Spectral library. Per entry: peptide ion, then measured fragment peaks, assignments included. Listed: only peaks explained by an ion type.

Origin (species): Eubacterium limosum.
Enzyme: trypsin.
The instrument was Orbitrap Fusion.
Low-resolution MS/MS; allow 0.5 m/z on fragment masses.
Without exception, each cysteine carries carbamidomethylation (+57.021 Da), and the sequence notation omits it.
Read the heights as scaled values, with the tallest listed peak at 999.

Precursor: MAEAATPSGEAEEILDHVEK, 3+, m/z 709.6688
(963.19,999) y18++,
(827.58,742) y15++,
(863.21,714) y16++,
(898.63,710) y17++,
(777.09,625) y14++,
(998.78,356) y19++,
(954.21,266) y18-H2O++,
(703.79,225) prec-H2O+++,
(403.16,100) b4,
(474.29,82) b5,
(575.33,74) b6,
(332.22,55) b3,
(203.21,29) b2,
(385.21,26) b4-H2O,
(627.44,22) y5,
(982.63,20) y8
Match confidence: 0.99

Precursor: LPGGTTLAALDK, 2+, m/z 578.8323
(522.49,999) y11++,
(877.47,417) b10-H2O,
(569.99,265) prec-H2O++,
(878.51,254) b10-H2O M+1,
(946.60,161) y10,
(513.36,113) y11-H2O++,
(947.70,86) y10 M+1,
(1010.60,45) b11,
(1043.68,36) y11,
(630.36,34) y6,
(446.39,34) y4,
(782.59,33) b9,
(262.12,31) y2,
(764.58,24) b9-H2O
Match confidence: 0.99